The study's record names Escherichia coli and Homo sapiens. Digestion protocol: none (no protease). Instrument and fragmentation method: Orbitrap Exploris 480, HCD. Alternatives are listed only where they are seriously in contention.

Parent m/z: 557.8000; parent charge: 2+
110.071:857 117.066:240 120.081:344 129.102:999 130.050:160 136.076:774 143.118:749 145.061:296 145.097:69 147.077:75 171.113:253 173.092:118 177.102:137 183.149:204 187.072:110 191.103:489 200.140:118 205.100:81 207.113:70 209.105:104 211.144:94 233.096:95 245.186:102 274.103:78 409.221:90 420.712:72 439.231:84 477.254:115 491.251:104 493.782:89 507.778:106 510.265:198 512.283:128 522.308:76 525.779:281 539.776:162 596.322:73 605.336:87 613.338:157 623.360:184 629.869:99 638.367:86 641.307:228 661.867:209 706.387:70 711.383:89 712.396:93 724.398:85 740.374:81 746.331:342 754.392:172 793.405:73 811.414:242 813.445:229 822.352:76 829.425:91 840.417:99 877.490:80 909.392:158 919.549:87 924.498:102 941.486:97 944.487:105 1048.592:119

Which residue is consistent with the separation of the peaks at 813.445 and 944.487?
The observed gap, 131.042, agrees with the residue mass of methionine (M), 131.040.

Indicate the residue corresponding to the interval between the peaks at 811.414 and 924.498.
Subtraction gives 113.084, which matches the residue mass of leucine or isoleucine (L/I) (113.084).

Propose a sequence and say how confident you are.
{"GLMTTVHAITA": "99%"}

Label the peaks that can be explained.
{"immonium H": 110.071, "a2": 143.118, "y2": 191.103, "b2": 171.113, "b8": 811.414, "y8": 813.445, "y5": 512.283, "y2-H2O": 173.092, "y9": 944.487, "b9": 924.498, "y7": 712.396, "internal-TVHA": 409.221, "internal-TTVH": 439.231, "b7": 740.374, "b8-H2O": 793.405}

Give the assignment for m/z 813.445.
m/z 813.445 corresponds to y8, i.e. the last 8 residues (TTVHAITA), charge 1+.

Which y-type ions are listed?
y2, y5, y7, y8 and y9.

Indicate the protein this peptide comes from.
Glyceraldehyde-3-phosphate dehydrogenase (GAPDH, P04406, Homo sapiens), residues 173 to 183.

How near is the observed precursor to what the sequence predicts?
Theoretical m/z = 557.7999, thus error = +0.2 ppm.